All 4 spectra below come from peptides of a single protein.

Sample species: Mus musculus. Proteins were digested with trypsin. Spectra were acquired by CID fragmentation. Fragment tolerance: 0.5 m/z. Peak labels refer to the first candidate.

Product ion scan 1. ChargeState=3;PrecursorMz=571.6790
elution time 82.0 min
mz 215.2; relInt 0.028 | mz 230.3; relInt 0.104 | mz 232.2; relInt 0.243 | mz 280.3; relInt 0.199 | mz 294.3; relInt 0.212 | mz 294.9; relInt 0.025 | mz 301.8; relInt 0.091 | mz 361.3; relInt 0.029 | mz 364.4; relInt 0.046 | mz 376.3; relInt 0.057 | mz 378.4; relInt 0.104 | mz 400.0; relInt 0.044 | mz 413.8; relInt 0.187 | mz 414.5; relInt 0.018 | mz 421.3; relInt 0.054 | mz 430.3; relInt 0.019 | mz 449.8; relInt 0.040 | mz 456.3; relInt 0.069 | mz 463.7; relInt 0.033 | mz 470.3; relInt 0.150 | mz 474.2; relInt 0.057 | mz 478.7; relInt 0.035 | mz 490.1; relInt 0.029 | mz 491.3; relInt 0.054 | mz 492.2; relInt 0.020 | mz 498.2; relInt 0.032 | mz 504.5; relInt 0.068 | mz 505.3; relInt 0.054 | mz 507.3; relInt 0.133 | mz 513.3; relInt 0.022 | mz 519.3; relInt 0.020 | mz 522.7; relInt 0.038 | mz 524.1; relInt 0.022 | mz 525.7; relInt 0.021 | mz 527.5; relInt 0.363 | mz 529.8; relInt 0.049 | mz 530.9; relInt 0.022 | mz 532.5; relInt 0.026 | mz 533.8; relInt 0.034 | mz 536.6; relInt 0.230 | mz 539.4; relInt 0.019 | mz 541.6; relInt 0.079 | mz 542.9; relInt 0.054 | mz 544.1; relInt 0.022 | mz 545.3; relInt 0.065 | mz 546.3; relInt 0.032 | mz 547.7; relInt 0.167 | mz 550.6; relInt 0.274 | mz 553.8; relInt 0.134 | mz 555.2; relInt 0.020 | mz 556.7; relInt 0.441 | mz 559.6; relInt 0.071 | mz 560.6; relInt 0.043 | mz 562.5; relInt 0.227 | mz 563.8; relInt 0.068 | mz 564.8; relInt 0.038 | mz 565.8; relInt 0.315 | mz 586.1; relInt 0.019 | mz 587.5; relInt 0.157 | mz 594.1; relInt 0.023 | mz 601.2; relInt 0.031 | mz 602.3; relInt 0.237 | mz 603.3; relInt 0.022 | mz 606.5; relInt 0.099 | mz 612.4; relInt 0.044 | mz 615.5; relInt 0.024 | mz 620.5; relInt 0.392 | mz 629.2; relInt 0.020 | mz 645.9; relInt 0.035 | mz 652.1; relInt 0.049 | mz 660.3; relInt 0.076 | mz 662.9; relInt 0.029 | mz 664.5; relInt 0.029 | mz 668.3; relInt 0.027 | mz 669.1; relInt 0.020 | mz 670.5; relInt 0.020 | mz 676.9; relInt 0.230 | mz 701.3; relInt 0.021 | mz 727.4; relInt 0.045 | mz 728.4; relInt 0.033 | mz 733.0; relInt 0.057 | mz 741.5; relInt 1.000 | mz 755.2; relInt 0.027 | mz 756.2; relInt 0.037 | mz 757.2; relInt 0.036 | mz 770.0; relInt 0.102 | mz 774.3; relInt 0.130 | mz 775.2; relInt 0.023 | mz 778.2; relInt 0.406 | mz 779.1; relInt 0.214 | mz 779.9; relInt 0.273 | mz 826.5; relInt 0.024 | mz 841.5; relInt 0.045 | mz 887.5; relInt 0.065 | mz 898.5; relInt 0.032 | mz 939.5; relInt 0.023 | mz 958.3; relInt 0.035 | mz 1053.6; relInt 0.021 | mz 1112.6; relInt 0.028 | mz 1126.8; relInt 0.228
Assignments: y2+ +GR at 232.2, y3+ +E at 361.3, y4+ +I at 474.2, y5+ +W at 660.3, y6+ +N at 774.3, y7+ +I at 887.5, y10+ +PAA at 1126.8, b1+ +[TMT6plex]-K[TMT6plex] at 587.5, b1++ at 294.3, b3++ +PA at 378.4, b4+ +A at 826.5, b4++ at 413.8, b5+ +I at 939.5, b5++ at 470.3, b6+ +N at 1053.6, b6++ at 527.5, b7++ +W at 620.5, b8++ +I at 676.9, b9++ +E at 741.5, b10++ +G at 770.0, prec-H2O+++ at 565.8, y6+ 13C at 775.2
Sequence: [TMT6plex]-K[TMT6plex]PAAINWIEGR (near certain)

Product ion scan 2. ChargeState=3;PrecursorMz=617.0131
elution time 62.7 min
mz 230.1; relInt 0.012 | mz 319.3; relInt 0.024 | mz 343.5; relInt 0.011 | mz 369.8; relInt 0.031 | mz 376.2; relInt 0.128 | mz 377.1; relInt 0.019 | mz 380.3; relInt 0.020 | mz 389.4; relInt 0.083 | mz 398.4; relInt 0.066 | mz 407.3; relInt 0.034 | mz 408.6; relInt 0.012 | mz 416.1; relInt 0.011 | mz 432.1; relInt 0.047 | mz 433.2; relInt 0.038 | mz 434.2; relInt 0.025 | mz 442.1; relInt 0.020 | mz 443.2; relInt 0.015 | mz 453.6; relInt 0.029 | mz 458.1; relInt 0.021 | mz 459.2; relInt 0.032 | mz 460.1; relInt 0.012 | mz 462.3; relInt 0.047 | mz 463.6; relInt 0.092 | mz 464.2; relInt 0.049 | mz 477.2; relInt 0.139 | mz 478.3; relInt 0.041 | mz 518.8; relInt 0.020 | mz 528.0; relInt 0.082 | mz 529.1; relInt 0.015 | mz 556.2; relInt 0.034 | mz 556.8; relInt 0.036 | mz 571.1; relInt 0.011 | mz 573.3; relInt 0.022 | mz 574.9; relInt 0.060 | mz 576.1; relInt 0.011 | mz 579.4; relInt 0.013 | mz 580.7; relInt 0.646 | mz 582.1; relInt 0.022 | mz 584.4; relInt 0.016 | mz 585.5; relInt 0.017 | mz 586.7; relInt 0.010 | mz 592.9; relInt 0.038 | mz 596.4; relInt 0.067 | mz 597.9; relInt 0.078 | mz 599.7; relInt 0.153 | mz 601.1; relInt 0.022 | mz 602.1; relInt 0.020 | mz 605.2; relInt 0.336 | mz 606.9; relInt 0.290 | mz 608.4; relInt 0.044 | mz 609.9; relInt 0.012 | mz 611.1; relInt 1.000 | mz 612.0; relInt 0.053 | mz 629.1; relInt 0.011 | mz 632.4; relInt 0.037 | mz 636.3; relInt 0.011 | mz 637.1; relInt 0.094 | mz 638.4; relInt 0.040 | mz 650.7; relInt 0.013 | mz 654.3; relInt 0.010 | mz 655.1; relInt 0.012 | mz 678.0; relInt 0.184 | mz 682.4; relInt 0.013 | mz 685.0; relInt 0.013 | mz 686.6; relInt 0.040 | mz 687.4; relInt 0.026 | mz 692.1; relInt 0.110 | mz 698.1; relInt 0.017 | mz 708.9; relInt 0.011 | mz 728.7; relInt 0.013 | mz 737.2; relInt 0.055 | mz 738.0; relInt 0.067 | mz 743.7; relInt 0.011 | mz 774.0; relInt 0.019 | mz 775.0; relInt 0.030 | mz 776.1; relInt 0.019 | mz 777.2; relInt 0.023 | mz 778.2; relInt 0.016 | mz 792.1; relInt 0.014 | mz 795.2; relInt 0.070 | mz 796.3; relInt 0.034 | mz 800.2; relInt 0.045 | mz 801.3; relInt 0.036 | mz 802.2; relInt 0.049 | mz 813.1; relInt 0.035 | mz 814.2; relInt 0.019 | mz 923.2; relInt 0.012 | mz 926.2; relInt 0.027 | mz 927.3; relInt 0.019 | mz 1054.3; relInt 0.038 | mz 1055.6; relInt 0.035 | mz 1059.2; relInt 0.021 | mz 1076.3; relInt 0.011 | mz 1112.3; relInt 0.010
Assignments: y1+ +K[TMT6plex] at 376.2, y2+ +T at 477.2, y3+ +C[Carbamidomethyl] at 637.1, y6++ +QGT at 462.3, b5+ at 813.1, b6+ +L at 926.2, b6++ at 463.6, b7+ +Q at 1054.3, b7++ at 528.0, b8++ +G at 556.2, b9++ +T at 606.9, b11++ +C[Carbamidomethyl]T at 737.2, y2-H2O+ at 459.2, b10-H2O++ at 678.0, prec-H2O+++ at 611.1, y1+ 13C at 377.1, y2-H2O+ 13C at 460.1, y2+ 13C at 478.3, b5+ 13C at 814.2, b6+ 13C at 927.3
Sequence: [TMT6plex]-INLQDLQGTC[Carbamidomethyl]TK[TMT6plex] (near certain)

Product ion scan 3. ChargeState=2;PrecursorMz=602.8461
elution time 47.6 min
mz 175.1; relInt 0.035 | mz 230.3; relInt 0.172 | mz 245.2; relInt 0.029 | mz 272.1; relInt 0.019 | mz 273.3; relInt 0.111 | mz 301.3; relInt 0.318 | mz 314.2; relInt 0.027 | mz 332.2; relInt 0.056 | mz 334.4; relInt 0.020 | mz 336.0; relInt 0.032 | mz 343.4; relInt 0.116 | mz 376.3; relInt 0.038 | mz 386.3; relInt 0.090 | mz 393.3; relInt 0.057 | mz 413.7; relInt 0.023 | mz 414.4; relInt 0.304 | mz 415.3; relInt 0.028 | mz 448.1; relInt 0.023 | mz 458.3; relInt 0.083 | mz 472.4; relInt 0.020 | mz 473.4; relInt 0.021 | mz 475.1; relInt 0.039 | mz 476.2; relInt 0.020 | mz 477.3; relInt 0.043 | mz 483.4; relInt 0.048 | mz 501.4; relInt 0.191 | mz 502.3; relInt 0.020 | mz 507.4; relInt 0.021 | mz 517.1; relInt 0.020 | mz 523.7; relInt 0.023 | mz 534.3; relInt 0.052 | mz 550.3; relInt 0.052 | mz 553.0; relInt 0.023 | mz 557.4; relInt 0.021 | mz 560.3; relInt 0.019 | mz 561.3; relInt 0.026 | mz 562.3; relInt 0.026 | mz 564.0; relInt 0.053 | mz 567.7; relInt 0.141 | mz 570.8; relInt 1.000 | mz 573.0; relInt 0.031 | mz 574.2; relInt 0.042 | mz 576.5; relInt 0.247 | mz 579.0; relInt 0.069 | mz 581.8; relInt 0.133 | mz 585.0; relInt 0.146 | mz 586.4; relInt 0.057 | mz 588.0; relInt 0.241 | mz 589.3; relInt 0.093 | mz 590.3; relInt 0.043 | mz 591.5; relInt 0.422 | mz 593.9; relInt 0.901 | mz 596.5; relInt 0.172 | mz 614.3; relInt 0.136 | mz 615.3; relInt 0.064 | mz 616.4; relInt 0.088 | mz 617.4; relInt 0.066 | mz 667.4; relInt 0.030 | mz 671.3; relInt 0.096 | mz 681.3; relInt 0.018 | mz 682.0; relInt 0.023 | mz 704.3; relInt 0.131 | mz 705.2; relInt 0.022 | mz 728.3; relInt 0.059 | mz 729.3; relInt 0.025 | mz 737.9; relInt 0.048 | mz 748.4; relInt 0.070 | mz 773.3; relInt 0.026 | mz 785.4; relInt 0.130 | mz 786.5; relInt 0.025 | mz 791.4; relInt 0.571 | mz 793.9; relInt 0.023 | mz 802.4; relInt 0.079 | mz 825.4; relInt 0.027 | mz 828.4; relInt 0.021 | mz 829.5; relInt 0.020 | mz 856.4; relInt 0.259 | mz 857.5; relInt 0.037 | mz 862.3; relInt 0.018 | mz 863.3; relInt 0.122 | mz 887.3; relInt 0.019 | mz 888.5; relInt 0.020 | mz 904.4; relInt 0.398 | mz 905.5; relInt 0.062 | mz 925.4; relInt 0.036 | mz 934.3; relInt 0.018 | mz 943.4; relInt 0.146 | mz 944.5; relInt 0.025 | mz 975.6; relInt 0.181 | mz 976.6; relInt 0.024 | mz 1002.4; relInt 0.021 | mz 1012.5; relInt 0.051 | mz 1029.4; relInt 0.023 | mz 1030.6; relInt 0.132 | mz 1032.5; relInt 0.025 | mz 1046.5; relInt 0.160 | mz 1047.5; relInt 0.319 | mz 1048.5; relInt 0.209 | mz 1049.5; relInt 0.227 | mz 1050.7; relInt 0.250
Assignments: y1+ +R at 175.1, y5+ at 477.3, y6+ +G at 534.3, y7+ +G at 591.5, y8+ +L at 704.3, y9+ +S at 791.4, y10+ +I at 904.4, b1+ +[TMT6plex]-A at 301.3, b2+ +I at 414.4, b3+ +S at 501.4, b4+ +L at 614.3, b5+ +G at 671.3, b7+ +GG at 785.4, b8+ +A at 856.4, b9+ +S at 943.4, b10+ +S at 1030.6, y2-NH3+ at 245.2, y3-NH3+ at 332.2, y5-H2O++ at 230.3, b3-H2O+ at 483.4, b4-H2O+ at 596.5, b10-H2O+ at 1012.5, a1+ at 273.3, a2+ at 386.3, a3+ at 473.4, a4+ at 586.4, prec-H2O++ at 593.9, b2+ 13C at 415.3, b3+ 13C at 502.3, b4+ 13C at 615.3, y8+ 13C at 705.2, b7+ 13C at 786.5, b8+ 13C at 857.5, y10+ 13C at 905.5, b9+ 13C at 944.5
Sequence: [TMT6plex]-AISLGGGASSR (near certain)

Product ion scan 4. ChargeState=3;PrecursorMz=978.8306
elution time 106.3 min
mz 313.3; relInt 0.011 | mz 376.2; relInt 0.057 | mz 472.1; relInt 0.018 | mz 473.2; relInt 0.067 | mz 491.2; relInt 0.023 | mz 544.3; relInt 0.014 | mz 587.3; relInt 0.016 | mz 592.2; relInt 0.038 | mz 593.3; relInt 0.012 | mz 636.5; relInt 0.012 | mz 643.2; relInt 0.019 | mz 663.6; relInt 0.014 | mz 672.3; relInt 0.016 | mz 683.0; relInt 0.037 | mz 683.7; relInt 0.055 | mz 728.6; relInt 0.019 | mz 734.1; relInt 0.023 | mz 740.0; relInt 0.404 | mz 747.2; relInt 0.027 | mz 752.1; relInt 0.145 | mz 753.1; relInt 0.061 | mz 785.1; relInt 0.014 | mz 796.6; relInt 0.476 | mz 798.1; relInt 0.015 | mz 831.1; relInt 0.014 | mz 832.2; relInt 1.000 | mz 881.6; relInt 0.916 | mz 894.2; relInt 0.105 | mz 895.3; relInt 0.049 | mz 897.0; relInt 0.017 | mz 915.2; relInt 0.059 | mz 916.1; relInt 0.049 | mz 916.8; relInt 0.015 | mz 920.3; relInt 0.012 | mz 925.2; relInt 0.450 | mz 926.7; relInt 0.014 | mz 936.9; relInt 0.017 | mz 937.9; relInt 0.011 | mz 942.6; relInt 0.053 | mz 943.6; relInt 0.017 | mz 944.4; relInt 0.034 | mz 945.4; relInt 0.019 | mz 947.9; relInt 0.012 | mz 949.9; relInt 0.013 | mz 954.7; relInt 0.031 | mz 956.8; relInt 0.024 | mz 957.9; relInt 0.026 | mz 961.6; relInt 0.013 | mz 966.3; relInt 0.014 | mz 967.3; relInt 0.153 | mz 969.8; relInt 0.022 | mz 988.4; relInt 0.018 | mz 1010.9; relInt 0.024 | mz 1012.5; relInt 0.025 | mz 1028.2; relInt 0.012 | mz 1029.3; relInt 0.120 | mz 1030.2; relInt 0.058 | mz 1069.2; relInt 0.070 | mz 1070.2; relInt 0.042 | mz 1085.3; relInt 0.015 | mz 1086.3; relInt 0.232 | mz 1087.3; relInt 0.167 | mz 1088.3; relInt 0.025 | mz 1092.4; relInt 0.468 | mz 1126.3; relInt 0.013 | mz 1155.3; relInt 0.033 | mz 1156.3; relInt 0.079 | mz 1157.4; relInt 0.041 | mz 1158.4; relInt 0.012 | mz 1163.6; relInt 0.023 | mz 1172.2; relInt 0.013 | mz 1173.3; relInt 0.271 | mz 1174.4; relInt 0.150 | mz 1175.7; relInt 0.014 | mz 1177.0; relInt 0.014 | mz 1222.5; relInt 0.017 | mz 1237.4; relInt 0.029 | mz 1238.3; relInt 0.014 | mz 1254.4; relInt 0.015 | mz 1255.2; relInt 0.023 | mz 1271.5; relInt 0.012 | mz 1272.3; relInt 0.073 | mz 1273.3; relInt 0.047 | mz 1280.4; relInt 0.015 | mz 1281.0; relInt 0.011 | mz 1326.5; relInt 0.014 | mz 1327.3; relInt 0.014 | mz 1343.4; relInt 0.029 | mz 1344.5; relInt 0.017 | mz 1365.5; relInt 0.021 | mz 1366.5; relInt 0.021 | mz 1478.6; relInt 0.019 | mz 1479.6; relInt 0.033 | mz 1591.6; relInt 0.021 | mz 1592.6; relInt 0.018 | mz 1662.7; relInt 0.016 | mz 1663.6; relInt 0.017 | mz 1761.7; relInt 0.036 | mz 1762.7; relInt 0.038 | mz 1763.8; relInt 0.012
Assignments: y2+ +DK[TMT6plex] at 491.2, y3+ +T at 592.2, y4+ +C[Carbamidomethyl] at 752.1, y5+ +Y at 915.2, y6+ +N at 1029.3, y7+ +G at 1086.3, y8+ +S at 1173.3, y9+ +V at 1272.3, y10+ +A at 1343.4, b4+ at 747.2, b5+ +F at 894.2, b8+ +PDM at 1237.4, b9+ +Q at 1365.5, b10+ +I at 1478.6, b10++ at 740.0, b11+ +L at 1591.6, b11++ at 796.6, b12+ +A at 1662.7, b12++ at 832.2, b13+ +V at 1761.7, b13++ at 881.6, b14++ +S at 925.2, b17++ +GNY at 1092.4, y2-H2O+ at 473.2, y4-H2O+ at 734.1, y8-H2O+ at 1155.3, y8-NH3+ at 1156.3, b15-H2O++ at 944.4, y3+ 13C at 593.3, y4+ 13C at 753.1, b5+ 13C at 895.3, y6+ 13C at 1030.2, y7+ 13C at 1087.3, y8-NH3+ 13C at 1157.4, y8+ 13C at 1174.4, b8+ 13C at 1238.3, y9+ 13C at 1273.3, y10+ 13C at 1344.5, b9+ 13C at 1366.5, b11+ 13C at 1592.6, b12+ 13C at 1663.6, b13+ 13C at 1762.7
Sequence: [TMT6plex]-LQEFFPDMQILAVSGNYC[Carbamidomethyl]TDK[TMT6plex] (near certain)

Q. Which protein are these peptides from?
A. 3-hydroxy-3-methylglutaryl-coenzyme A reductase (Hmgcr, Q01237).

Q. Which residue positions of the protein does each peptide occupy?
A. AISLGGGASSR (571-581), LQEFFPDMQILAVSGNYCTDK (670-690), KPAAINWIEGR (691-701), INLQDLQGTCTK (873-884).

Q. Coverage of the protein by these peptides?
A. Covered: 55 of 887 residues = 6%.